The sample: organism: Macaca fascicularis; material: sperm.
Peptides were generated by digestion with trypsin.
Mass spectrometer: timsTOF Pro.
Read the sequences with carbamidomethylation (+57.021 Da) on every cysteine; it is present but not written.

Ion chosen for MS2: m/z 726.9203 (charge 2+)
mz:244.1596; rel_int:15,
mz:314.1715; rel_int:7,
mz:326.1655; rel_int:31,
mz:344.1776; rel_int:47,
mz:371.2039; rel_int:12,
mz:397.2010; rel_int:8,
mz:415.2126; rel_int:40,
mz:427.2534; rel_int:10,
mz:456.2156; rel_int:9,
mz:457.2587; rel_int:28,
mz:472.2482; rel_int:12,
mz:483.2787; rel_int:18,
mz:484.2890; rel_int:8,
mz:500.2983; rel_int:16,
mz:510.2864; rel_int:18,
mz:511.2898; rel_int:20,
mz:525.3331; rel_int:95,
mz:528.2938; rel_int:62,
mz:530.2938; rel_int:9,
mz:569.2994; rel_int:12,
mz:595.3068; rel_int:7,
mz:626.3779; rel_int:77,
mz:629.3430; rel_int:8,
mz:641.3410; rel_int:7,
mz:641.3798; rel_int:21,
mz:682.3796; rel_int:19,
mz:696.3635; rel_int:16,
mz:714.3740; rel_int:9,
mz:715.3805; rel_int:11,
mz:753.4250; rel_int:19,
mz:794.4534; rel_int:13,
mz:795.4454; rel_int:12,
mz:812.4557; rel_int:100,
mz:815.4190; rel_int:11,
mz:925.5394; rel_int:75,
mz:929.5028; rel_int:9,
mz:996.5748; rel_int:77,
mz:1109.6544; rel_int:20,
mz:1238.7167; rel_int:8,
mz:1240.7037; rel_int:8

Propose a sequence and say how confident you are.
ITELALWTPALPK
Estimated confidence: 0.99

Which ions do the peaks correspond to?
- 244.1596: y2
- 525.3331: y5
- 626.3779: y6
- 812.4557: y7
- 925.5394: y8
- 996.5748: y9
- 1109.6544: y10
- 344.1776: b3
- 457.2587: b4
- 528.2938: b5
- 641.3798: b6
- 794.4534: y7-H2O
- 326.1655: b3-H2O
- 510.2864: b5-H2O
- 500.2983: a5
- 371.2039: internal ALW
- 415.2126: internal TELA
- 456.2156: internal WTPA
- 472.2482: internal ALWT
- 484.2890: internal LALW

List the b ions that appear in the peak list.
b3, b4, b5 and b6.